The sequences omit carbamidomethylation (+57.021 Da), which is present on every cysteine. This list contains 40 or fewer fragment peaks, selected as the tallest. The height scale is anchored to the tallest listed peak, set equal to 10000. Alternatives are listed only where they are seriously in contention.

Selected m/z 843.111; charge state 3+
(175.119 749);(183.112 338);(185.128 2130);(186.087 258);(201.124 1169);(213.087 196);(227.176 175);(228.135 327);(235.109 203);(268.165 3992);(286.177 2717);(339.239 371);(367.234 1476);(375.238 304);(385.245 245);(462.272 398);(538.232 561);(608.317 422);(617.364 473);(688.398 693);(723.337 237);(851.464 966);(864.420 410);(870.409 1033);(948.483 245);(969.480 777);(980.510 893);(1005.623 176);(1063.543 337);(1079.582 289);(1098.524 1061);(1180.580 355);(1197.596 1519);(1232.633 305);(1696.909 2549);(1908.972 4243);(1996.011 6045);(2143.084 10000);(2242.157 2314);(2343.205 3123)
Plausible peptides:
#1 AITVFSPDGRLYQVEYAIETVR | 0.99
PTMs: none; Calculated mass: 2526.3118 Da; Matched intensity: 85%; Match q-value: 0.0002; Measured neutral mass: 2526.311 Da
Labelled peaks: {"175.119": "y(1)", "183.112": "internal TV-H2O", "185.128": "b(2)", "201.124": "internal TV", "213.087": "internal PD", "228.135": "internal QV", "235.109": "internal FS", "268.165": "b(3)-H2O", "286.177": "b(3)", "367.234": "b(4)-H2O", "375.238": "y(3)", "385.245": "b(4)", "617.364": "y(5)", "688.398": "y(6)", "851.464": "y(7)", "980.510": "y(8)", "1063.543": "y(18)-NH3^2", "1079.582": "y(9)", "1696.909": "y(14)", "1908.972": "y(16)", "1996.011": "y(17)", "2143.084": "y(18)", "2242.157": "y(19)", "2343.205": "y(20)"}

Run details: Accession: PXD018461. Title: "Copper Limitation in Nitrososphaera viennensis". The sample under study is from Nitrososphaera viennensis EN76. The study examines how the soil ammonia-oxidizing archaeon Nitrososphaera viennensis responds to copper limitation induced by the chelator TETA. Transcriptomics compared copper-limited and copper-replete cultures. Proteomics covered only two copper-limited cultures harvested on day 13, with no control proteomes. Sample details: strain: EN76; material: cells; treatment: copper limitation (TETA chelator); time: 13 days; extract: TRIzol protein extract. Cleavage enzyme: trypsin. Tandem mass spectra were obtained on Q Exactive Plus. The peak lists were processed by MaxQuant, which moves fragments of known charge to their 1+ m/z.